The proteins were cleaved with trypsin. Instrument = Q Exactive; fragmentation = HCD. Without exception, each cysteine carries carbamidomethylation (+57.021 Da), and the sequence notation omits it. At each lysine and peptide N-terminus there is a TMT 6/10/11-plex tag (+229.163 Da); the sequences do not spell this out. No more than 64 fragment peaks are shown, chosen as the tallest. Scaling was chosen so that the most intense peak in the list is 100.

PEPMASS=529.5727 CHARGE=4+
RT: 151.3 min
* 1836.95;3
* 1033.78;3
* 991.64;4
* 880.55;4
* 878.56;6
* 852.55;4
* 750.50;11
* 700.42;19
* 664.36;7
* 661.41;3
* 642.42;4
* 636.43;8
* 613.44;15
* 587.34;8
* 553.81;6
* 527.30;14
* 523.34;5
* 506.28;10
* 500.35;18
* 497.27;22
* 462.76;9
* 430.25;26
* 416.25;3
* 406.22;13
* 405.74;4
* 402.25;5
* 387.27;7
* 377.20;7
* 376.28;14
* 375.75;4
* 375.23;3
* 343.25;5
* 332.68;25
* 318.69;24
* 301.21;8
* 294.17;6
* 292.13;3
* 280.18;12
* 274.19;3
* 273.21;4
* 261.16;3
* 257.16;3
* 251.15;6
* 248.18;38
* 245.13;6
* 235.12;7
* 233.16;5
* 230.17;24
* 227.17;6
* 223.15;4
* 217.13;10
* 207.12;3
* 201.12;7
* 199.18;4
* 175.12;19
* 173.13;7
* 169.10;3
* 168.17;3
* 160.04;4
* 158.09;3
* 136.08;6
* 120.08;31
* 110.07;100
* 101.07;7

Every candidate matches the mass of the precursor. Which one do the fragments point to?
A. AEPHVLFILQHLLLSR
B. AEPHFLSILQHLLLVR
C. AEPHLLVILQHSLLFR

AEPHFLSILQHLLLVR, candidate B. Series b and y, matched ions: 7 for A, 17 for B and 6 for C.

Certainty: high, 99%
Peaks accounted for:
- 101.07: immonium Q
- 110.07: immonium H
- 120.08: immonium F
- 158.09: y1-NH3
- 173.13: int(LS-CO)
- 175.12: y1
- 199.18: int(IL-CO)
- 201.12: int(LS)
- 207.12: int(PH-CO)
- 223.15: int(HL-CO)
- 227.17: int(IL)
- 230.17: whole tag
- 233.16: int(FL-CO)
- 235.12: int(PH)
- 251.15: int(HL)
- 257.16: y2-NH3
- 261.16: int(FL)
- 273.21: a1
- 274.19: y2
- 301.21: b1
- 332.68: b4²⁺
- 375.75: y6²⁺
- 387.27: y3
- 402.25: a2
- 406.22: b5²⁺
- 430.25: b2
- 462.76: b6²⁺
- 497.27: b7-H2O²⁺
- 500.35: y4
- 506.28: b7²⁺
- 527.30: b3
- 553.81: b8-H2O²⁺
- 613.44: y5
- 664.36: b4
- 750.50: y6
- 878.56: y7
- 991.64: y8